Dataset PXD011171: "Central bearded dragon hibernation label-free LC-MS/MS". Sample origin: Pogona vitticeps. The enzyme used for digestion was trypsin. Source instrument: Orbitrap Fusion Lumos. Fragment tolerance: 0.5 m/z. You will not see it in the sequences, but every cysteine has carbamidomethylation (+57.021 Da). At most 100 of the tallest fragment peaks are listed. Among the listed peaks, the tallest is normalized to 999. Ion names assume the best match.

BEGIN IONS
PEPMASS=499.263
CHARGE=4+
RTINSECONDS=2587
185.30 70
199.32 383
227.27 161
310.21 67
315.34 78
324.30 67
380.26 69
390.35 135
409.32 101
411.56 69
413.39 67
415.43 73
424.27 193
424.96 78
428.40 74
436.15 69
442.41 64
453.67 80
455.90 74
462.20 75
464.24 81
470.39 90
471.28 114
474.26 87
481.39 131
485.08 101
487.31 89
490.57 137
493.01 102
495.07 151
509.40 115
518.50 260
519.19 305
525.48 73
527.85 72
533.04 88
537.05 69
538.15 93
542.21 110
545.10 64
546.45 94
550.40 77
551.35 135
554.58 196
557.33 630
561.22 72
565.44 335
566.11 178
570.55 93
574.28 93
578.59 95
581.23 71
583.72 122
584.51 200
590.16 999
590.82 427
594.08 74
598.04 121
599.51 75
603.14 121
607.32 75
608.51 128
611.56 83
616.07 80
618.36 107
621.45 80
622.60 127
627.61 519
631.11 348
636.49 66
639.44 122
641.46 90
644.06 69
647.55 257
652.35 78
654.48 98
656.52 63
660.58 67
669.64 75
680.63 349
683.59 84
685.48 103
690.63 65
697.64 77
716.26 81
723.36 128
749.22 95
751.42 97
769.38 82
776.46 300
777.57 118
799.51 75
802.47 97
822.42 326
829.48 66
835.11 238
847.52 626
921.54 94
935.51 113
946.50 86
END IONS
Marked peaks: 390.35 y3 +SQR; 518.50 y4 +K; 647.55 y5 +E; 324.30 y5^2; 776.46 y6 +E; 847.52 y7 +A; 946.50 y8 +V; 509.40 y9^2 +A; 631.11 y11^2 +EN; 680.63 y12^2 +V; 749.22 y13^2 +H; 835.11 y15^2 +DG; 557.33 y15^3; 590.16 y16^3 +V; 227.27 b2 +LL; 829.48 y7-H2O; 199.32 a2; 413.39 a4; 470.39 a5; 495.07 precursor-H2O^4
Peptide candidates:
1) LLVDGHVENAVAEEKSQR 99%
Bond coverage: 12 of 17
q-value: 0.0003
From protein: Alpha-taxilin (TXLNA, A0A6J0U640)
Stretches of unproven order: D4-G5, E8-N9, S16-R18